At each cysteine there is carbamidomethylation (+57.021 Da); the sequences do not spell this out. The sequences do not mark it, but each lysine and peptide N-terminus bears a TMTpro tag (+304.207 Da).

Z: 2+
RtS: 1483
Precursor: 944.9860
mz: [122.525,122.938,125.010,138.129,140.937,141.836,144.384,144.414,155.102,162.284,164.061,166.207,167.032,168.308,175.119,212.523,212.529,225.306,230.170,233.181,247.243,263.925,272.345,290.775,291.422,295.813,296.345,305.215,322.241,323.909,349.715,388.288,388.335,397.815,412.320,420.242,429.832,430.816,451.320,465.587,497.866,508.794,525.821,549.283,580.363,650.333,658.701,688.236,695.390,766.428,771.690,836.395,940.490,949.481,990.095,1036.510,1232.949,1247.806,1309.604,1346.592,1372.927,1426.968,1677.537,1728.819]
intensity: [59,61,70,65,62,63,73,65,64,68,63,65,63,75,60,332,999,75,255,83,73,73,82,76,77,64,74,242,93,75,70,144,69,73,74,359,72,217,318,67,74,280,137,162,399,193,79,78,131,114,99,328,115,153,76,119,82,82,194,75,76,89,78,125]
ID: DETGELSSADEK
Confidence: 99%
Not ruled out: none close
Formula: C66[13C]14H131N15[15N]4O32
Precursor mass error: +0.8 ppm
Intensity explained: 33%
Cleavages seen: 10 of 11
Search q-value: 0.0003
Species: Rattus norvegicus
Precursor neutral mass: 1887.957 Da
Residues whose order the peaks leave open: G4-E5
Explained peaks: 305.215 is tag ion; 420.242 is b1; 451.320 is y1; 549.283 is b2; 580.363 is y2; 650.333 is b3; 695.390 is y3; 766.428 is y4; 836.395 is b5; 940.490 is y6; 949.481 is b6; 1036.510 is b7; 1309.604 is b10

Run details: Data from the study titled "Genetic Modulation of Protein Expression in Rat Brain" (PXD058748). The sample comes from Rattus norvegicus. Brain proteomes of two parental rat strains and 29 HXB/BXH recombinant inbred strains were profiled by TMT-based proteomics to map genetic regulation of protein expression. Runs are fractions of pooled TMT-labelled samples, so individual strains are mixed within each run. Recorded for this sample: material: whole brain. Protease: trypsin. Recorded with HCD fragmentation (instrument: Orbitrap Fusion).